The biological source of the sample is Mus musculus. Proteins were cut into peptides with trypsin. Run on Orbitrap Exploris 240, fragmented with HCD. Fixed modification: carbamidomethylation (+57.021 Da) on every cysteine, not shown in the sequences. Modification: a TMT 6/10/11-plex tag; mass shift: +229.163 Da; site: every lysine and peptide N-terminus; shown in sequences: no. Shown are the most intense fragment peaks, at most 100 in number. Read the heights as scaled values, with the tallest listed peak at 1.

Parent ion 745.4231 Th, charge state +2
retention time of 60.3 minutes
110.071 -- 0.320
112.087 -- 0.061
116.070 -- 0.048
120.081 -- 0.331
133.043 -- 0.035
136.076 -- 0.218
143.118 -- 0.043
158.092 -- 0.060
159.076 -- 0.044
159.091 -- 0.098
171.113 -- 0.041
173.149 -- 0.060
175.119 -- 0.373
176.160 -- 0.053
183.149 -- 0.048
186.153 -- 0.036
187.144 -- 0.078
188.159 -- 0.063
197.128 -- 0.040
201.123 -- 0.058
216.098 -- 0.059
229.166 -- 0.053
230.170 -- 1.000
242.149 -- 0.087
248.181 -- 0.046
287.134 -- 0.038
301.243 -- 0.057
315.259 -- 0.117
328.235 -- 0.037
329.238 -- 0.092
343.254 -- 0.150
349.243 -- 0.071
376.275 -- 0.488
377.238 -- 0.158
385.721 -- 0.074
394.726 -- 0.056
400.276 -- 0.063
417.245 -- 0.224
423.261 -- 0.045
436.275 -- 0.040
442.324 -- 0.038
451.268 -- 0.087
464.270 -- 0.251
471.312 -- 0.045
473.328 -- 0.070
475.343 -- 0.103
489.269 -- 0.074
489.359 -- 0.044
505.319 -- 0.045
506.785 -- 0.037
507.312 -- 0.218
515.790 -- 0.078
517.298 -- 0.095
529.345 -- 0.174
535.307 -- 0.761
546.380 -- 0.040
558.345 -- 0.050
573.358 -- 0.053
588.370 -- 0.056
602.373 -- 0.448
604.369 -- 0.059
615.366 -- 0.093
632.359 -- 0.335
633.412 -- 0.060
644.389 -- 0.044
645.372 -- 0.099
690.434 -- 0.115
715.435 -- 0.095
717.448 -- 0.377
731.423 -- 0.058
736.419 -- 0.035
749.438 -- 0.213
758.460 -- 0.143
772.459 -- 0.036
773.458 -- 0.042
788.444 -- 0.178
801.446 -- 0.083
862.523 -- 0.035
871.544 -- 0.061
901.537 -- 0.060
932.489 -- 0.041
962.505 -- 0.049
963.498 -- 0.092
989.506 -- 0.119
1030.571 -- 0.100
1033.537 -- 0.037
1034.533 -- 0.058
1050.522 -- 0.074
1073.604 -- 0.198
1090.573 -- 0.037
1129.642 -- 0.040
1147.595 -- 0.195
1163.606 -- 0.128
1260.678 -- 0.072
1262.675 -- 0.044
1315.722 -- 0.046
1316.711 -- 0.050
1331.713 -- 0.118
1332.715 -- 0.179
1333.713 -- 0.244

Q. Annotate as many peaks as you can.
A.
imm(R-NH3) 112.09
y1-NH3 158.09
y1 175.12
tag ion 230.17
y2-NH3 287.13
a1 315.26
b1 343.25
b2 400.28
y3 417.25
b3 471.31
b4 558.35
b5 645.37
parent-H2O^2+ 736.42
b6 758.46
b7 871.54
b9 1073.60
y10 1090.57
y11 1147.60
b11 1315.72

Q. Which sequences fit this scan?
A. IGASSLLSDIER, probability 99%
Probable second peptide in the scan: VCLIGCGFSTGYGSAVK/3 at m/z 745.39, with y1 376.28, y2 475.34, b2 489.27, y3 546.38, y4 633.41, y5 690.43, b4 715.44, b5 772.46, b6 932.49, b7 989.51